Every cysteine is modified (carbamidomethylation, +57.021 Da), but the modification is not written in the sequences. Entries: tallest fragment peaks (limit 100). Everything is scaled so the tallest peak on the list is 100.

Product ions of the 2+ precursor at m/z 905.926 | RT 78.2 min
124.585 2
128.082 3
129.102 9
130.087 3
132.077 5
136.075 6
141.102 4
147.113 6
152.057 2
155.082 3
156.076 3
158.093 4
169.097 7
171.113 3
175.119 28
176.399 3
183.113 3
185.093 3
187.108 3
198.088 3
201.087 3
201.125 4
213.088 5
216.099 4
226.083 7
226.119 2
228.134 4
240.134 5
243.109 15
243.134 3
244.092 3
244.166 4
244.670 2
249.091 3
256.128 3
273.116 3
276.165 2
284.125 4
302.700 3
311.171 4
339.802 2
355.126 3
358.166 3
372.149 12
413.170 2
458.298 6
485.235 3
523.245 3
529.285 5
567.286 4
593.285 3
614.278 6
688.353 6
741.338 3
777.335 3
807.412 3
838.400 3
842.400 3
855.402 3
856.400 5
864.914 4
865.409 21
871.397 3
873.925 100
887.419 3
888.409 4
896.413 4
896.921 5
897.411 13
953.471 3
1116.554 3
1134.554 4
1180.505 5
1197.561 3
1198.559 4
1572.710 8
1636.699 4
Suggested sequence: NQELEYIVNDM(+15.99)RDR - very high, 99%
Elemental formula: C74H119N23O28S
Calculated monoisotopic mass: 1809.8316 Da
Explained intensity: 50%
Cleavages seen: 7 of 13
Protein's organism: Caenorhabditis elegans
Neutral mass: 1809.837 Da
Order taken from the database: N1-Q2, I7-D10, M11-D13
Labelled peaks:
136.075,imm(Y)
158.093,y1-NH3
175.119,y1
226.083,b2-NH3
243.109,b2
273.116,y2-NH3
355.126,b3-NH3
372.149,b3
485.235,b4
529.285,y4-CH4SO
593.285,y4
614.278,b5
777.335,b6
873.925,parent-CH4SO^2+
896.921,parent-H2O^2+
897.411,parent-NH3^2+
1197.561,y9
1198.559,y9 isotope
1636.699,b13

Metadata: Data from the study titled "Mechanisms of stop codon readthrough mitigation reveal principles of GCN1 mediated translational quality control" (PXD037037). Organisms in this study: Caenorhabditis elegans and Homo sapiens. Digestion: trypsin. Note that the data were acquired on Q Exactive HF with HCD fragmentation.